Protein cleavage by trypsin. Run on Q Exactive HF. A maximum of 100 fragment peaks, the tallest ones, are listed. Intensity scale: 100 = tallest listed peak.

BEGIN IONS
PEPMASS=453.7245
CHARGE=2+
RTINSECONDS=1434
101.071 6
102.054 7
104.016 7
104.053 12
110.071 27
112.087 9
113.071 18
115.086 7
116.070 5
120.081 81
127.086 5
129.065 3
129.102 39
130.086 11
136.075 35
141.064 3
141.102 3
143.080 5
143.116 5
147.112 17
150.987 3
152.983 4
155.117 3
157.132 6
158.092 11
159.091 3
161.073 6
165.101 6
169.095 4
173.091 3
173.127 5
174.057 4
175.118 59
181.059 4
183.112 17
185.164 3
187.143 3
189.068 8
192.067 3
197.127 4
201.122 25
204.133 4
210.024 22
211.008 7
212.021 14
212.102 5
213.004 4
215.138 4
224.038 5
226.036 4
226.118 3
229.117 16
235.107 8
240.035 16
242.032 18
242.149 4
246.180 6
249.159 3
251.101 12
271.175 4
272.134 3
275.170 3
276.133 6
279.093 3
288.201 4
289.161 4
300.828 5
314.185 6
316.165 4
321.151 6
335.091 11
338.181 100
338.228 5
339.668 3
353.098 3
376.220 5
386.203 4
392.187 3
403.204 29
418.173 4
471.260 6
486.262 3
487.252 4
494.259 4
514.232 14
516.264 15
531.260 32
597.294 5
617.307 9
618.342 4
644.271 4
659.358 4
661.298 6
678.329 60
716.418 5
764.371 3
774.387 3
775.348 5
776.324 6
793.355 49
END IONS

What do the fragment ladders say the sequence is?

Precursor: m/z 453.7245; charge: 2+; neutral mass: 905.434 Da.

The y series goes from the C-terminus, and its starting value is water plus a proton (19.018):
y1 175.118: +156.100 = R
y2 289.161: +114.043 = N
y3 403.204: +114.043 = N
y4 531.260: +128.056 = Q
y5 678.329: +147.069 = F
y6 793.355: +115.026 = D
Subtracting the last y ion from MH+: 113.09 = L/I

The spectrum is assigned to LDFQNNR, calculated mass 905.436 Da. Telling L from I takes more than these masses.

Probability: 0.99
Explained peaks: {"imm Q": 101.071, "imm R-NH3": 112.087, "imm F": 120.081, "y1-NH3": 158.092, "y1": 175.118, "a2": 201.122, "b2": 229.117, "y2-NH3": 272.134, "y2": 289.161, "y5++": 339.668, "y3": 403.204, "y4-NH3": 514.232, "y4": 531.260, "y5-NH3": 661.298, "y5": 678.329, "y6-H2O": 775.348, "y6-NH3": 776.324, "y6": 793.355}